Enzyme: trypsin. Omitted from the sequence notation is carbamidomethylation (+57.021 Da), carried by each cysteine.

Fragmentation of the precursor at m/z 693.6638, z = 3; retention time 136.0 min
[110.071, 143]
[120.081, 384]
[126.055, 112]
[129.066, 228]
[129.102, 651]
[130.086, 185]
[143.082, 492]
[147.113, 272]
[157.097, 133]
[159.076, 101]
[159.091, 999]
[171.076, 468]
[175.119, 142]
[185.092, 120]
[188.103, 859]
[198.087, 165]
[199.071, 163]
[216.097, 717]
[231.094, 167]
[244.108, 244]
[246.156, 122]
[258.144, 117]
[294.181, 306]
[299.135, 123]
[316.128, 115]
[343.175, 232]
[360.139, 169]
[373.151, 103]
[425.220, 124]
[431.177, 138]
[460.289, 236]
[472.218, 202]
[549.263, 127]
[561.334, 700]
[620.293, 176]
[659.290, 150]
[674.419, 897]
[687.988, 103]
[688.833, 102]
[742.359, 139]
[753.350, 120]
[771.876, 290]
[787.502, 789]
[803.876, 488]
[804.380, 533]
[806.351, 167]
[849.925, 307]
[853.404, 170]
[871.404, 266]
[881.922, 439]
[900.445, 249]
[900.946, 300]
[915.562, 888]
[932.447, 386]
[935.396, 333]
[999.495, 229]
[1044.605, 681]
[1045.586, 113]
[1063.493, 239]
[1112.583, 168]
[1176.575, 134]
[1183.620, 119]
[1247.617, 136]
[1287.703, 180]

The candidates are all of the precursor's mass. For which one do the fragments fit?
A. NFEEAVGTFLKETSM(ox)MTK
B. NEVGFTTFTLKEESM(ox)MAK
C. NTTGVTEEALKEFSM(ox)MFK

Option C. b and y ions that find a matching peak: 1 for A, 1 for B and 16 for C.

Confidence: 0.90
Alternatives: NTTGVTEEALKEFSMM(ox)FK [0.05]
Assignments, assuming the first: 120.081 -> Imm-F, 129.102 -> y1-H2O, 130.086 -> y1-NH3, 147.113 -> y1, 188.103 -> a2, 198.087 -> b2-H2O, 199.071 -> b2-NH3, 216.097 -> b2, 258.144 -> int. TGV, 294.181 -> y2, 299.135 -> b3-H2O, 360.139 -> int. TEE, 425.220 -> y3, 431.177 -> int. TEEA, 659.290 -> y5, 687.988 -> precursor-NH3^3+, 688.833 -> y11^2+, 742.359 -> y6-CH4SO, 753.350 -> y12^2+, 771.876 -> y13-CH4SO^2+, 803.876 -> y13^2+, 804.380 -> y13^2+ M+1, 806.351 -> y6, 849.925 -> y15-CH4SO^2+, 853.404 -> y14^2+, 871.404 -> y7-CH4SO, 881.922 -> y15^2+, 900.445 -> y16-CH4SO^2+, 900.946 -> y16-CH4SO^2+ M+1, 932.447 -> y16^2+, 935.396 -> y7, 999.495 -> y8-CH4SO, 1063.493 -> y8, 1112.583 -> y9-CH4SO, 1176.575 -> y9, 1183.620 -> y10-CH4SO, 1247.617 -> y10